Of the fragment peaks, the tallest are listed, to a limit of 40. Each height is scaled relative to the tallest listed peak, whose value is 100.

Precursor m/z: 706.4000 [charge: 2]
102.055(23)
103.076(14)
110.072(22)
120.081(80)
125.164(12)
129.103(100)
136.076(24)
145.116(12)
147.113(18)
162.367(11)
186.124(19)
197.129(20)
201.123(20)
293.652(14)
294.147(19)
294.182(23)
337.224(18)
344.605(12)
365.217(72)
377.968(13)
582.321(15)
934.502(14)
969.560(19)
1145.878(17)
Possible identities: {"[+26.0157]-LGPALATGNVVVM[+15.9949]K": "40%"}
Peak annotations: 147.11 y1+, 294.15 y2+, 934.50 y9+, 197.13 b2+, 294.18 b3+, 365.22 b4+, 129.10 y1-H2O+, 337.22 a4+

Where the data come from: The sample is from Homo sapiens. Biopsies homogenised in RIPA with inhibitors; pools of five per outcome separated by SDS-PAGE, lanes cut into horizontal slices, in-gel reduction, alkylation and trypsin digestion; nano-UHPLC-MS/MS on Q Exactive HF, label-free. Sample conditions: run type: fraction series; material: kidney cortex biopsy, pooled; fraction: gel slice 13. Proteins were cut into peptides with trypsin. Instrument of acquisition: Q Exactive HF.